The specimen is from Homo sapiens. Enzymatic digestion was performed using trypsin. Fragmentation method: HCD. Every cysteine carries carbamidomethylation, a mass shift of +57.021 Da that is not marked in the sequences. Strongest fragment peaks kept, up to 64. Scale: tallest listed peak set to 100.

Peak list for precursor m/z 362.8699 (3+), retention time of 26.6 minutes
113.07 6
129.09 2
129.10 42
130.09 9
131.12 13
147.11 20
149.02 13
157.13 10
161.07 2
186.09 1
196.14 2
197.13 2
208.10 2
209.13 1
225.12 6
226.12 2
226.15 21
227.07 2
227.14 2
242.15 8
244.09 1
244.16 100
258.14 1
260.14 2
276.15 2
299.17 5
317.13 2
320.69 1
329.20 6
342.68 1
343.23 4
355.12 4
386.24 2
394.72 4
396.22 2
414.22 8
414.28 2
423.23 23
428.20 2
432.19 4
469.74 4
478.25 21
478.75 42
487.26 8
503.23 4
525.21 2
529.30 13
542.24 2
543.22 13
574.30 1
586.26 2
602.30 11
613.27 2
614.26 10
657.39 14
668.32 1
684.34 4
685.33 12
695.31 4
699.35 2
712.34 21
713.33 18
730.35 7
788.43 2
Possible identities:
1. IQGMKN[Deamidated]AVPK (prob. 99%)
Elemental formula: C47H83N13O14S | Calculated mass: 1085.5903 Da | Precursor error: -2.2 ppm | Explained intensity: 61% | Cleavages seen: 8 of 9 | Source protein: Deubiquitinase OTUD6B (OTUD6B, Q8N6M0) | Residues the ladder does not order: N6-A7
Fragment annotation: {"129.10": "y1-H2O", "130.09": "y1-NH3", "147.11": "y1", "186.09": "int(QG)", "197.13": "int(VP)", "225.12": "b2-NH3", "226.15": "y2-H2O", "227.14": "y2-NH3", "242.15": "b2", "244.16": "y2", "260.14": "int(MK)", "299.17": "b3", "317.13": "int(QGM)", "320.69": "y6-NH3^2+", "329.20": "y6^2+", "343.23": "y3", "394.72": "y7^2+", "423.23": "y8^2+", "432.19": "int(GMKN[Deamidated])", "478.75": "y9-NH3^2+", "487.26": "y9^2+", "529.30": "y5", "657.39": "y6", "788.43": "y7"}